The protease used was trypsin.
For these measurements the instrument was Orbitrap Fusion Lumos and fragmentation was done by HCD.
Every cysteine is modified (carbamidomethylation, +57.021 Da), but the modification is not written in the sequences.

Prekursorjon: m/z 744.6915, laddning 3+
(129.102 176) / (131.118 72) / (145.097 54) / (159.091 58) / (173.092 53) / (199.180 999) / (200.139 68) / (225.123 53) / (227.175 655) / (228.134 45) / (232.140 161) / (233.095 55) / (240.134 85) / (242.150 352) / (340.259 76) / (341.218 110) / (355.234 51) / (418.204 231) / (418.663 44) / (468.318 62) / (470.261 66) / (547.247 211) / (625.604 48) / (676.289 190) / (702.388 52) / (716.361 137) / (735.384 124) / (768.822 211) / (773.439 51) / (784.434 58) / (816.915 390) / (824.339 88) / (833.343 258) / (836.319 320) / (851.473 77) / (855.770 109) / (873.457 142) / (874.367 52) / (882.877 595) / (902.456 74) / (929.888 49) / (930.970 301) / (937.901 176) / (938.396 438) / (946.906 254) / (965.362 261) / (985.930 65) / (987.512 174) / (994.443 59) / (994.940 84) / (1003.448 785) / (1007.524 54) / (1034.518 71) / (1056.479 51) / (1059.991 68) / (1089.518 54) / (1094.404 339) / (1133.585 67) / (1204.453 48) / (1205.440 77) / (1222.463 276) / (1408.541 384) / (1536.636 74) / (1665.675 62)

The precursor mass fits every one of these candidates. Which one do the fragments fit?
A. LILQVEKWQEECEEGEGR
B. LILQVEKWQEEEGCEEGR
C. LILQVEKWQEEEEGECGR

A (LILQVEKWQEECEEGEGR). Count the b and y ions that match: 21 for A, 18 for B and 18 for C.

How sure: 0.99
Peak assignments: y2 at 232.140, y4 at 418.204, y5 at 547.247, y6 at 676.289, y7 at 836.319, y7²⁺ at 418.663, y8 at 965.362, y9 at 1094.404, y10 at 1222.463, y11 at 1408.541, y12 at 1536.636, y12²⁺ at 768.822, y13 at 1665.675, y13²⁺ at 833.343, y14²⁺ at 882.877, y15²⁺ at 946.906, y16²⁺ at 1003.448, y17²⁺ at 1059.991, b2 at 227.175, b3 at 340.259, b4 at 468.318, y10-H2O at 1204.453, y10-NH3 at 1205.440, y13-H2O²⁺ at 824.339, y14-NH3²⁺ at 874.367, y15-H2O²⁺ at 937.901, y15-NH3²⁺ at 938.396, y16-H2O²⁺ at 994.443, y16-NH3²⁺ at 994.940, a2 at 199.180, int. QV-CO at 200.139, int. QV at 228.134, int. LQ at 242.150, int. LQV at 341.218, int. ILQ at 355.234, int. LQVE at 470.261, immonium W at 159.091